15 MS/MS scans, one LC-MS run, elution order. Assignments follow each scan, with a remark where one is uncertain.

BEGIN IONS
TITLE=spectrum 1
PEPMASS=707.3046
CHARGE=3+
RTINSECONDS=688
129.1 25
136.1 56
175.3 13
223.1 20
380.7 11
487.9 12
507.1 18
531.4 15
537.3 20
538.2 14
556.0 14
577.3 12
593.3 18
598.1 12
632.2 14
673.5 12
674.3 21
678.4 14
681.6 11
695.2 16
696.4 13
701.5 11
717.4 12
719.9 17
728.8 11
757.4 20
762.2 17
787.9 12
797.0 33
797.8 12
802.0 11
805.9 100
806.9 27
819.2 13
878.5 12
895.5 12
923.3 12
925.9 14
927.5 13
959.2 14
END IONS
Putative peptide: YSDGSPGTGIGN[+0.9840]GHGGGSGSGANR
Assignment confidence: 85%
Other possibilities: anything else (prob. 15%)
Backbone bonds with an ion: 8 of 23
Identified fragments: y9 at 762.2 | y10 at 819.2 | y12++ at 507.1 | y14++ at 593.3 | y16++ at 678.4 | y17++ at 728.8 | y18++ at 757.4 | y19++ at 805.9 | y19-H2O++ at 797.0 | a2 at 223.1 | p-H2O+++ at 701.5 | imm Y at 136.1

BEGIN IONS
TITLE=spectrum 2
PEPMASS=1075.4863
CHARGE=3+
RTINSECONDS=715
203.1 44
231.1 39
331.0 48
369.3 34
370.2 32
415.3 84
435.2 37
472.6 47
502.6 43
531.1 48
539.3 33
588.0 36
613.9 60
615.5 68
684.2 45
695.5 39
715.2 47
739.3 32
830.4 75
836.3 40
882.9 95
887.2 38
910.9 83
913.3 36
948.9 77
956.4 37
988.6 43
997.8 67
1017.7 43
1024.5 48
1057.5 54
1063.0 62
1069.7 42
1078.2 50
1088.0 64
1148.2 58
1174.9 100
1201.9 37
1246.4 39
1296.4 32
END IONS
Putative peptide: TEADNTTAANSGGGGVGSGTSSGGGASAN[+0.9840]GTATPARR isolated at M+1
Assignment confidence: 65%
Other possibilities: anything else (prob. 35%)
Identified fragments: y2 at 331.0 | y20++ at 882.9 | y21++ at 910.9 | y24++ at 1017.7 | y28++ at 1174.9 | y30++ at 1246.4 | y31++ at 1296.4 | b2 at 231.1 | b5 at 531.1 | b24++ at 997.8 | a2 at 203.1

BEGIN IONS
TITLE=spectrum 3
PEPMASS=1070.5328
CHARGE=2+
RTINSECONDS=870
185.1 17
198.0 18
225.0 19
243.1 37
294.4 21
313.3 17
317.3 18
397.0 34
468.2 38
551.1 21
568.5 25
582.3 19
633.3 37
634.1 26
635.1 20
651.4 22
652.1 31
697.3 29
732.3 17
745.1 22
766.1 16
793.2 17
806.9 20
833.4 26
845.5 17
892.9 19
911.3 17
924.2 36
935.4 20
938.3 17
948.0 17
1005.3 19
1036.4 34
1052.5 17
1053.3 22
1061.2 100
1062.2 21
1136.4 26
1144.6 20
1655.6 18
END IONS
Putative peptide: QNNGATTSAGTTTTTVGNTTIK isolated at M+1
Assignment confidence: 90%
Backbone bonds with an ion: 6 of 21
Identified fragments: y6 at 633.3 | y7 at 732.3 | y8 at 833.4 | y11 at 1136.4 | b2 at 243.1 | b9 at 845.5 | b2-H2O at 225.0 | b4-NH3 at 397.0 | b5-NH3 at 468.2 | p-H2O++ at 1061.2

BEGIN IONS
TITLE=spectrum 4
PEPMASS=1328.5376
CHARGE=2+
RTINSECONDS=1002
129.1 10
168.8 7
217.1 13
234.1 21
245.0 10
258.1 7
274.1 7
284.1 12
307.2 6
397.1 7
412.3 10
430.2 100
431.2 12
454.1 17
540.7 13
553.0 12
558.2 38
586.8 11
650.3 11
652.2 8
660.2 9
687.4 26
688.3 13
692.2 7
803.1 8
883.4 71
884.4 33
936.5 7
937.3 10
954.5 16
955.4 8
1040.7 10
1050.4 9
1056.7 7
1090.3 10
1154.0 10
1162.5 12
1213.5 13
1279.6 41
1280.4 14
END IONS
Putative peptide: SEGADEVDES[+79.9663]DDDEEAPVEKPVSK
Assignment confidence: 80%
Other possibilities: anything else (prob. 20%)
Identified fragments: y2 at 234.1 | y4 at 430.2 | y5 at 558.2 | y6 at 687.4 | y8 at 883.4 | y9 at 954.5 | b3 at 274.1 | b7 at 688.3 | b8 at 803.1 | b21++ at 1162.5 | y1-H2O at 129.1 | y4-H2O at 412.3 | y9-H2O at 936.5 | a7 at 660.2 | b2 or y2-NH3 at 217.1 | p-H3PO4++ at 1279.6 | y4 isotope at 431.2 | y8 isotope at 884.4 | y9 isotope at 955.4

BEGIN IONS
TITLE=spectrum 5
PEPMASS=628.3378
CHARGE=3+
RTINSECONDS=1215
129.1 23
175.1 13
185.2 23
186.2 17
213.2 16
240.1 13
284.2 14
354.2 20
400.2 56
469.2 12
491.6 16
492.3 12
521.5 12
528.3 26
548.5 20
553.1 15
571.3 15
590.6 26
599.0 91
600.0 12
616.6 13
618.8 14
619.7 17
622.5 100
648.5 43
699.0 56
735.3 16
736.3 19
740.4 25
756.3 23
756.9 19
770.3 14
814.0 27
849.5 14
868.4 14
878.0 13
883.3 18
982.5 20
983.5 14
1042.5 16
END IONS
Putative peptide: QGAN[+0.9840]DTVTLNQIVKPQR
Assignment confidence: 85%
Other possibilities: QGANDTVTLN[+0.9840]QIVKPQR (prob. 10%)
Backbone bonds with an ion: 14 of 16
Identified fragments, taking the likeliest candidate: y1 at 175.1 | y3 at 400.2 | y4 at 528.3 | y6 at 740.4 | y7 at 868.4 | y8 at 982.5 | y8++ at 491.6 | y9++ at 548.5 | y10++ at 599.0 | y11++ at 648.5 | y12++ at 699.0 | y13++ at 756.3 | y14++ at 814.0 | y15++ at 849.5 | y16++ at 878.0 | b3-NH3 at 240.1 | b4-H2O at 354.2 | b5-H2O at 469.2 | b8-H2O at 770.3 | p-H2O+++ at 622.5 | y8 isotope at 983.5

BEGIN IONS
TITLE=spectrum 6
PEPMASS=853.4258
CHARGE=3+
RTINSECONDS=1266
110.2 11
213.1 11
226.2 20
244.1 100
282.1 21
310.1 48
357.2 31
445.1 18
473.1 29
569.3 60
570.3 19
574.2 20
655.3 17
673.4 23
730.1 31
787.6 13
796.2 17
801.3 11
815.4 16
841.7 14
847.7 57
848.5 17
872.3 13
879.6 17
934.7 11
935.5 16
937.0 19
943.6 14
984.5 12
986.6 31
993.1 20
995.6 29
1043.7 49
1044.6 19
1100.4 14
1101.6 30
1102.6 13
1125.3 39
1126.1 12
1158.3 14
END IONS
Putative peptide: N[+0.9840]GHYTVQALDLHSHSQTVPDLPK
Assignment confidence: 95%
Backbone bonds with an ion: 13 of 22
Identified fragments: y2 at 244.1 | y3 at 357.2 | y5 at 569.3 | y9 at 984.5 | y13++ at 730.1 | y16++ at 879.6 | y17++ at 943.6 | y18++ at 993.1 | y19++ at 1043.7 | y20++ at 1125.3 | y21+++ at 796.2 | y22+++ at 815.4 | b3 at 310.1 | b4 at 473.1 | b5 at 574.2 | b7 at 801.3 | b8 at 872.3 | b10 at 1100.4 | b18++ at 995.6 | b20++ at 1101.6 | b21++ at 1158.3 | y2-H2O at 226.2 | y17-H2O++ at 934.7 | b6-H2O at 655.3 | b17-H2O++ at 937.0 | b18-H2O++ at 986.6 | a3 at 282.1 | b6 or y12++ at 673.4 | y14++ or b14++ at 787.6 | p-H2O+++ at 847.7 | y5 isotope at 570.3

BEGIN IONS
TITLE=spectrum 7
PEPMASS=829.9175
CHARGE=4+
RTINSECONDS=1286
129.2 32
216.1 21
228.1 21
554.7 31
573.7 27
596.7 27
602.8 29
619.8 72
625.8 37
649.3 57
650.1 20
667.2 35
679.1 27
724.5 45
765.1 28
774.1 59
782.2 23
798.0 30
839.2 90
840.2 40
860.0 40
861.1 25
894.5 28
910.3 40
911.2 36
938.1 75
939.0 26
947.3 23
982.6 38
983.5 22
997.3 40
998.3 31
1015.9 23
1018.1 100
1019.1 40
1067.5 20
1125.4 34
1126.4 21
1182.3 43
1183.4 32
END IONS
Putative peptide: ITVKPLRPPTAADSVDGSSAAVGGASAGDSFEER isolated at M+1
Assignment confidence: 90%
Backbone bonds with an ion: 13 of 33
Identified fragments: y5 at 667.2 | y6 at 782.2 | y7 at 839.2 | y8 at 910.3 | y9 at 997.3 | y11 at 1125.4 | y12 at 1182.3 | b14++ at 724.5 | b17++ at 860.0 | b17+++ at 573.7 | b18+++ at 602.8 | b19++ at 947.3 | b20++ at 982.6 | b21++ at 1018.1 | b21+++ at 679.1 | b22++ at 1067.5 | y5-NH3 at 650.1 | b18-H2O++ at 894.5 | b19-H2O++ at 938.1 | b15-H2O++ or y6-NH3 at 765.1 | b15++ or b25+++ at 774.1 | y7 isotope at 840.2 | y9 isotope at 998.3 | y11 isotope at 1126.4 | y12 isotope at 1183.4

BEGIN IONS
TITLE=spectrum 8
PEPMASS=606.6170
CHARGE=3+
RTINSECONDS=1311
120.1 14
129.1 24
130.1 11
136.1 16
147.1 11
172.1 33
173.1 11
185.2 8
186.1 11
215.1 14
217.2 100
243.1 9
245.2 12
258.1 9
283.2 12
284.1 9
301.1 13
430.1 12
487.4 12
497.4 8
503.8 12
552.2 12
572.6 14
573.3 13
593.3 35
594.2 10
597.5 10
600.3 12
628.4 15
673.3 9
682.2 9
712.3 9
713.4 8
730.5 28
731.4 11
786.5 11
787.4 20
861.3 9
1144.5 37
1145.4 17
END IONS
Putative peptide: MIN[+0.9840]GQEPSVMHPWYK
Assignment confidence: 65%
Other possibilities: anything else (prob. 35%)
Identified fragments: y1 at 147.1 | y4 at 593.3 | y5 at 730.5 | y6 at 861.3 | y9 at 1144.5 | y9++ at 573.3 | y13++ at 787.4 | b2 at 245.2 | b8++ at 430.1 | y1-H2O at 129.1 | y5-H2O at 712.3 | y10-H2O++ at 628.4 | a2 at 217.2 | imm Y at 136.1 | y4 isotope at 594.2 | y5 isotope at 731.4 | y9 isotope at 1145.4

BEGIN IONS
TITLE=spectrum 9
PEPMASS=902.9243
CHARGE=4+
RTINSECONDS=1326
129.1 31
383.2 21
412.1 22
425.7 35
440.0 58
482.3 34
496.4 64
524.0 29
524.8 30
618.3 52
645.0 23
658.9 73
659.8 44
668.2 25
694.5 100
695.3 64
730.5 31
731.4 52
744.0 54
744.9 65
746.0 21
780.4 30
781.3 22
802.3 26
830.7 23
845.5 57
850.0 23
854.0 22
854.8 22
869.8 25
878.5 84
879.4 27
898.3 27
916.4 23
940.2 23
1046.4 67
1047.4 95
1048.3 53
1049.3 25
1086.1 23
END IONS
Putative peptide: KKPGAGEPLIGGGTSS[+79.9663]YQHDEGSDDENAISLSAIK
Assignment confidence: 30%
Other possibilities: KKPGAGEPLIGGGTS[+79.9663]SYQHDEGSDDENAISLSAIK (prob. 25%); KKPGAGEPLIGGGT[+79.9663]SSYQHDEGSDDENAISLSAIK (prob. 10%); KKPGAGEPLIGGGTSSYQHDEGS[+79.9663]DDENAISLSAIK (prob. 10%); anything else (prob. 25%)
Identified fragments, taking the likeliest candidate: y6 at 618.3 | y7 at 731.4 | y8 at 802.3 | y9 at 916.4 | y32+++ at 1086.1 | b5 at 482.3 | b7 at 668.2 | b9++ at 440.0 | b10++ at 496.4 | b11++ at 524.8 | b2++ or y1-H2O at 129.1 | b8++ or a4 at 383.2 | y19++ or b21-H3PO4++ at 1046.4

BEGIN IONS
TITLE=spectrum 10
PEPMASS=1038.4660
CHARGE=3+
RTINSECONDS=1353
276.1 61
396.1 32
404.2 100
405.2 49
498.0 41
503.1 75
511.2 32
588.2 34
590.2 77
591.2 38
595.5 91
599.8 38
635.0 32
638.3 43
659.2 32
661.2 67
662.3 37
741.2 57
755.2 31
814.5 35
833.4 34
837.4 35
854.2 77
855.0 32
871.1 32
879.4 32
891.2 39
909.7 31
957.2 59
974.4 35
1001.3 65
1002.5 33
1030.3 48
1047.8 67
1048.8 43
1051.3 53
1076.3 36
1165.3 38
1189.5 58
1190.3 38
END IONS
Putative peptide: IASSSSHAIFMGLAGSTNDTNC[+57.0215]DDASVQTR
Assignment confidence: 90%
Backbone bonds with an ion: 13 of 29
Identified fragments: y2 at 276.1 | y3 at 404.2 | y4 at 503.1 | y5 at 590.2 | y6 at 661.2 | y8 at 891.2 | y9 at 1051.3 | y10 at 1165.3 | y16++ at 871.1 | b8 at 741.2 | b9 at 854.2 | b10 at 1001.3 | b12 at 1189.5 | y5 isotope at 591.2 | y6 isotope at 662.3 | b9 isotope at 855.0 | b12 isotope at 1190.3

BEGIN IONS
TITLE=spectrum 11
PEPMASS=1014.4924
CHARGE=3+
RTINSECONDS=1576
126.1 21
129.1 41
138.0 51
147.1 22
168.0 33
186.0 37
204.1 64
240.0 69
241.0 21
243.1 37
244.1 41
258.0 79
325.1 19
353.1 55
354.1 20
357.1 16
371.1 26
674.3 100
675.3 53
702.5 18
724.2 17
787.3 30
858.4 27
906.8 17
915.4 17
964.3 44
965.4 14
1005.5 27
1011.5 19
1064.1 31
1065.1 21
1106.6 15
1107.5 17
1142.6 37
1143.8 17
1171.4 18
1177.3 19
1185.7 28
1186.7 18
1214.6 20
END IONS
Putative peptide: EQLEN[+0.9840]GSGVTVGGHGSQPEATFALPTDTLK
Assignment confidence: 95%
Backbone bonds with an ion: 14 of 29
Identified fragments: y1 at 147.1 | y6 at 674.3 | y7 at 787.3 | y8 at 858.4 | y9 at 1005.5 | y10 at 1106.6 | y13++ at 702.5 | y17++ at 906.8 | y19++ at 964.3 | y21++ at 1064.1 | y24++ at 1185.7 | y25++ at 1214.6 | b2 at 258.0 | b3 at 371.1 | b3++ at 186.0 | b9 at 915.4 | y1-H2O at 129.1 | y2-NH3 at 243.1 | b2-H2O at 240.0 | b3-H2O at 353.1 | y6 isotope at 675.3

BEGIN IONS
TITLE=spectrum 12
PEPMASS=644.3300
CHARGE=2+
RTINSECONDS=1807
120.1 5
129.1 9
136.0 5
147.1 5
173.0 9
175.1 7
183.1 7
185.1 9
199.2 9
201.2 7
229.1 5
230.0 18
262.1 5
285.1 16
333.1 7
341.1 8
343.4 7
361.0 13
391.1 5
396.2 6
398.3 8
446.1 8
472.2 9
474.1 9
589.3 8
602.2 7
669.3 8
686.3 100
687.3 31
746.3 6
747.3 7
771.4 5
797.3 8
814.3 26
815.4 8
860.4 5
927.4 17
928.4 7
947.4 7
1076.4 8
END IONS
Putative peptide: N[+0.9840]GGMLQPPLGFR
Assignment confidence: 98%
Backbone bonds with an ion: 7 of 11
Identified fragments: y1 at 175.1 | y5 at 589.3 | y6 at 686.3 | y7 at 814.3 | y8 at 927.4 | b2 at 173.0 | b3 at 230.0 | b4 at 361.0 | b5 at 474.1 | b6 at 602.2 | y6-NH3 at 669.3 | y7-NH3 at 797.3 | a4 at 333.1 | a5 at 446.1 | imm F at 120.1 | y6 isotope at 687.3 | y7 isotope at 815.4 | y8 isotope at 928.4

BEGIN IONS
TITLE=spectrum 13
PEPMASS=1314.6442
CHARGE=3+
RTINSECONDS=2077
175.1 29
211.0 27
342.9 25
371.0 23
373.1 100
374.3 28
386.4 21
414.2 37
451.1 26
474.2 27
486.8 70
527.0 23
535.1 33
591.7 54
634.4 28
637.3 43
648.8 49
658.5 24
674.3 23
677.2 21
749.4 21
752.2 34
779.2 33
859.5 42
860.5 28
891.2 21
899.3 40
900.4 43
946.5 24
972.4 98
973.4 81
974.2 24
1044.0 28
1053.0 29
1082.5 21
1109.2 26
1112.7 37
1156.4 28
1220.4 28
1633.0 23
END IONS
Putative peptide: RQELFANLPLLVTTNANNSGATNDGDGGSIFDYTPTR isolated at M+2
Assignment confidence: 98%
Backbone bonds with an ion: 17 of 36
Identified fragments: y1 at 175.1 | y3 at 373.1 | y4 at 474.2 | y5 at 637.3 | y6 at 752.2 | y7 at 899.3 | y10 at 1156.4 | b3 at 414.2 | b5 at 674.3 | b7 at 859.5 | b8 at 972.4 | b8++ at 486.8 | b9++ at 535.1 | b10++ at 591.7 | b11++ at 648.8 | b16++ at 891.2 | b21++ at 1112.7 | b23++ at 1220.4 | b7 isotope at 860.5

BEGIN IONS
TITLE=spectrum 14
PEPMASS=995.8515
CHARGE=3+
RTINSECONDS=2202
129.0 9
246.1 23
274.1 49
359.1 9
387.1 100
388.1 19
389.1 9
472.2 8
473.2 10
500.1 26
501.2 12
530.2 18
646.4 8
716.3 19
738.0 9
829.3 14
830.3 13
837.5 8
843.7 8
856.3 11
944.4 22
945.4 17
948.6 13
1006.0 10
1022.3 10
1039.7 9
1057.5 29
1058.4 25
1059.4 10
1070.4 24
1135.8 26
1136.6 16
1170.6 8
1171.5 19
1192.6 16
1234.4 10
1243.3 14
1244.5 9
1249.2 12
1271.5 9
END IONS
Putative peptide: C[+57.0215]LLLPQQM[+15.9949]KDENVQTIIDLADILER isolated at M+1
Assignment confidence: 55%
Other possibilities: C[+57.0215]LLLPQQ[+0.9840]M[+15.9949]KDENVQTIIDLADILER (prob. 10%); C[+57.0215]LLLP[+15.9949]QQMKDENVQTIIDLADILER isolated at M+1 (prob. 10%); C[+57.0215]LLLPQ[+0.9840]QM[+15.9949]KDENVQTIIDLADILER (prob. 10%); anything else (prob. 15%)
Identified fragments, taking the likeliest candidate: y4 at 530.2 | y6 at 716.3 | y7 at 829.3 | y8 at 944.4 | y9 at 1057.5 | y21++ at 1243.3 | b2 at 274.1 | b3 at 387.1 | b4 at 500.1 | a2 at 246.1 | a4 at 472.2 | a3 or y6++ at 359.1 | b3 isotope at 388.1 | b4 isotope at 501.2 | y8 isotope at 945.4

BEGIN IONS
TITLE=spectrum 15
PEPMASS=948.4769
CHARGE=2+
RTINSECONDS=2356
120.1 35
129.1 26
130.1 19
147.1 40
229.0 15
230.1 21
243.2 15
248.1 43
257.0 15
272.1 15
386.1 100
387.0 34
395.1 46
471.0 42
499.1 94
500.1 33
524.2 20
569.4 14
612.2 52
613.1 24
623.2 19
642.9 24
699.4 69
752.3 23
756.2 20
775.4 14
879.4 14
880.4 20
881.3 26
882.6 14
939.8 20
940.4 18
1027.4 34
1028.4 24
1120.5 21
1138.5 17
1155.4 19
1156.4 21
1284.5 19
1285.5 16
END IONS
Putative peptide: C[+39.9949]LEILEQFKEVEFTK
Assignment confidence: 70%
Other possibilities: anything else (prob. 30%)
Identified fragments: y1 at 147.1 | y2 at 248.1 | y3 at 395.1 | y4 at 524.2 | y5 at 623.2 | y6 at 752.3 | y7 at 880.4 | y8 at 1027.4 | y9 at 1155.4 | y10 at 1284.5 | y10++ at 642.9 | y11++ at 699.4 | b2 at 257.0 | b3 at 386.1 | b4 at 499.1 | b5 at 612.2 | y1-H2O at 129.1 | y2-H2O at 230.1 | y9-NH3 at 1138.5 | y9-H2O++ at 569.4 | a2 at 229.0 | p-NH3++ at 940.4 | imm F at 120.1 | b3 isotope at 387.0 | b4 isotope at 500.1 | b5 isotope at 613.1 | y8 isotope at 1028.4 | y10 isotope at 1285.5

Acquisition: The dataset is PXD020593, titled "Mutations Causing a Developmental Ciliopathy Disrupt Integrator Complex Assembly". Species listed for the study: Drosophila melanogaster and Homo sapiens. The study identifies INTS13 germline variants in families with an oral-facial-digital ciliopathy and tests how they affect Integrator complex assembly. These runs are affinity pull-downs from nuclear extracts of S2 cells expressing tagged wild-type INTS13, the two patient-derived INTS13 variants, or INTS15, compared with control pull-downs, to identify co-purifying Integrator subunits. The proteins were cleaved with trypsin. Spectra from Orbitrap Fusion. Expect fragment mass errors of up to 0.5 m/z.